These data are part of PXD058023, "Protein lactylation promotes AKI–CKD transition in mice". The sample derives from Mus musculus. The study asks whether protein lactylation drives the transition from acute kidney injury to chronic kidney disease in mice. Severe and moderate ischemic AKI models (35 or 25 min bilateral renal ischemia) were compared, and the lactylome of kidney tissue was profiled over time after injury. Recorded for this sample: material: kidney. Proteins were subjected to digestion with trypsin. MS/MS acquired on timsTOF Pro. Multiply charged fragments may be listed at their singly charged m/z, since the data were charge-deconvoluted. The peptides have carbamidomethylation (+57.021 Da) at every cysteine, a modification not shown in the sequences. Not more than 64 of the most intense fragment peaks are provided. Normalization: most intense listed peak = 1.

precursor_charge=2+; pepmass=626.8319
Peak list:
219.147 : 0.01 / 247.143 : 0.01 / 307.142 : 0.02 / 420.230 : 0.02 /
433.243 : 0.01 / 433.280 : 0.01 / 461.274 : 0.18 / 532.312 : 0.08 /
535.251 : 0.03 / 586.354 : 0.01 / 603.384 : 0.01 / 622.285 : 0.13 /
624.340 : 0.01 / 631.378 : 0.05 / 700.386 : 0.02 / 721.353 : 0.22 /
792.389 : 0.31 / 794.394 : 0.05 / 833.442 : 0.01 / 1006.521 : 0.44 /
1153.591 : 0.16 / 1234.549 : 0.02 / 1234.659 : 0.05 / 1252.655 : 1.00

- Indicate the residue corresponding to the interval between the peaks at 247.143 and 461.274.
  The difference is 214.131, which corresponds to lysine (K) with hydroxyisobutyrylation, residue mass 214.132.

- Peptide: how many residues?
  It has 10 residues.

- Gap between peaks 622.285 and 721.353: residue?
  Gap: 99.068 | Match: valine (V) | Residue mass: 99.068

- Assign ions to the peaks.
  * 307.142 = y2
* 420.230 = y3
* 535.251 = y4
* 622.285 = y5
* 721.353 = y6
* 792.389 = y7
* 1006.521 = y8
* 1153.591 = y9
* 247.143 = b2
* 461.274 = b3
* 532.312 = b4
* 631.378 = b5
* 833.442 = b7
* 219.147 = a2
* 433.280 = a3
* 603.384 = a5
* 1252.655 = prec
* 433.243 = internal FK(hib)A

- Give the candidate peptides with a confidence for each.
    VFK(hib)AVSDICK (confidence 90%)

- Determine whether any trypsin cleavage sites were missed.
  No site was missed.